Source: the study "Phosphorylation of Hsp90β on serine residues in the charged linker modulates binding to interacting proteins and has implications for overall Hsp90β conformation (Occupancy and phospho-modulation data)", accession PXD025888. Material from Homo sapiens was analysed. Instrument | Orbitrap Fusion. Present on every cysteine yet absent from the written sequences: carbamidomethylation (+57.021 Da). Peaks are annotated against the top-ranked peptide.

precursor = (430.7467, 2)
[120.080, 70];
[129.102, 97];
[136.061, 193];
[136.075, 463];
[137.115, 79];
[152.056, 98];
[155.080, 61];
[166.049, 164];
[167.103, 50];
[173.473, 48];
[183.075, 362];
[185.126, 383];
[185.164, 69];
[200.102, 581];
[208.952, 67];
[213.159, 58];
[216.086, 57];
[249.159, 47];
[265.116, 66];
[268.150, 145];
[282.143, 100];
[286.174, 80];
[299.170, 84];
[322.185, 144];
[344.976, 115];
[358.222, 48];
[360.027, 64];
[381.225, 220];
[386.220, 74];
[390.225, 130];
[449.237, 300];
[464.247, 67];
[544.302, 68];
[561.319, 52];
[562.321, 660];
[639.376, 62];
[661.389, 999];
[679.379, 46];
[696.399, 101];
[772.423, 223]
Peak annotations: 185.126 y1; 286.174 y2; 449.237 y3; 562.321 y4; 661.389 y5; 200.102 b2; 299.170 b3; 544.302 y4-H2O; 772.423 y6-NH3; 386.220 y6-H2O^2; 183.075 b2-NH3; 282.143 b3-NH3; 185.164 internal-VI-CO; 213.159 internal-VI; 265.116 internal-YT; 136.075 imm(Y)
Candidate: AQVIYTR[+10.0083], secure
Modifications: a heavy SILAC label on R7 | Error: -0.3 ppm | Share of listed intensity explained: 67% | Bonds covered: 5 of 6 | From protein: Small ribosomal subunit protein eS25 (RPS25, P62851) | Species: Homo sapiens | Observed mass: 859.479 Da